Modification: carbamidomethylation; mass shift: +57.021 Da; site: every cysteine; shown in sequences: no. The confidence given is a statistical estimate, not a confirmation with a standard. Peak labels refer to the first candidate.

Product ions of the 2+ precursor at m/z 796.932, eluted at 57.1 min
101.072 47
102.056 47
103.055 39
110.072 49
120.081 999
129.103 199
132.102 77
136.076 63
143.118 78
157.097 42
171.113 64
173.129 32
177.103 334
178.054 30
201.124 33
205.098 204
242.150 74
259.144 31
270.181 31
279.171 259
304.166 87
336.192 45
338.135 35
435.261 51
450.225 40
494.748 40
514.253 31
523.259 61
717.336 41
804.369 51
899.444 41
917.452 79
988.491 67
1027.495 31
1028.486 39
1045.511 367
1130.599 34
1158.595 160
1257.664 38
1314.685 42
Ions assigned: [(101.07, "imm(Q)"), (120.08, "imm(F)"), (129.10, "internal VG-CO"), (132.10, "y1"), (143.12, "internal GI-CO"), (157.10, "internal VG"), (171.11, "internal GI"), (173.13, "internal SI-CO"), (177.10, "internal GF-CO"), (201.12, "internal SI"), (205.10, "internal GF"), (242.15, "internal IAG"), (270.18, "internal GIV"), (279.17, "y2"), (304.17, "internal VGF"), (336.19, "y3"), (435.26, "y4"), (450.23, "b9-H2O²⁺"), (494.75, "b10²⁺"), (514.25, "b11-H2O²⁺"), (523.26, "b11²⁺"), (717.34, "b7"), (804.37, "b8"), (899.44, "b9-H2O"), (917.45, "b9"), (988.49, "b10"), (1027.50, "b11-H2O"), (1028.49, "b11-NH3"), (1045.51, "b11"), (1130.60, "a12"), (1158.60, "b12"), (1257.66, "b13"), (1314.69, "b14")]
Proposed sequence: KMNGSQASIAGIVGFL
Estimated probability: 0.99
Mods: none
Elemental formula: C70H117N19O21S
Matched intensity: 93%

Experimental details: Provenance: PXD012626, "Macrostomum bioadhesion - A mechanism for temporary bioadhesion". Material from Macrostomum lignano was analysed. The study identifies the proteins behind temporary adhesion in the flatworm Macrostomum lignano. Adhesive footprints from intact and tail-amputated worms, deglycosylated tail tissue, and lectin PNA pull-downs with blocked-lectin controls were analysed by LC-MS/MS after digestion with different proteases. The sample: strain: DV1; material: tail tissue; extract: deglycosylated. Digest: Lys-N. Fragmentation: HCD; instrument: Q Exactive.